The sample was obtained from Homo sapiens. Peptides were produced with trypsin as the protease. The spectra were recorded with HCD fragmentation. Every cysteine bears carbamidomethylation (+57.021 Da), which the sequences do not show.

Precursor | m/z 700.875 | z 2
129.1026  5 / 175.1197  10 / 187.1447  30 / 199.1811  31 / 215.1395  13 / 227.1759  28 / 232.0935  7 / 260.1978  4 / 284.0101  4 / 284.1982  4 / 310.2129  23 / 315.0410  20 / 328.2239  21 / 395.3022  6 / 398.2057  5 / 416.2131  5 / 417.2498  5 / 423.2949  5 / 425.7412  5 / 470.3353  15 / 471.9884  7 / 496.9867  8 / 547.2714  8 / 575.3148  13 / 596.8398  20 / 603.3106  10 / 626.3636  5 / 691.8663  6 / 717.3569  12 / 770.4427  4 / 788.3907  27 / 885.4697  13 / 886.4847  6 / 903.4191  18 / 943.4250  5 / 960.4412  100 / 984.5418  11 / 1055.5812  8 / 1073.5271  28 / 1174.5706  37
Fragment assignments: 175.12 = y1 +R; 417.25 = y3 +IQ[Deamidated]; 603.31 = y5 +GE; 717.36 = y6 +N; 788.39 = y7 +A; 903.42 = y8 +D; 960.44 = y9 +G; 1073.53 = y10 +I; 1174.57 = y11 +T; 227.18 = b2 +LL; 328.22 = b3 +T; 310.21 = b3-18; 423.29 = b4-18; 199.18 = a2; 691.87 = prec-18(2+); 187.14 = int LT-28; 215.14 = int LT
What it could be:
* LLTIGDANGEIQ[Deamidated]R: 0.98
Chemical formula: C59H101N17O22
Explained intensity: 68%
Bond coverage: 9 of 12
Organism: Homo sapiens
Observed mass: 1399.735 Da
Order not fixed by the main ion series: G9-E10, I11-Q12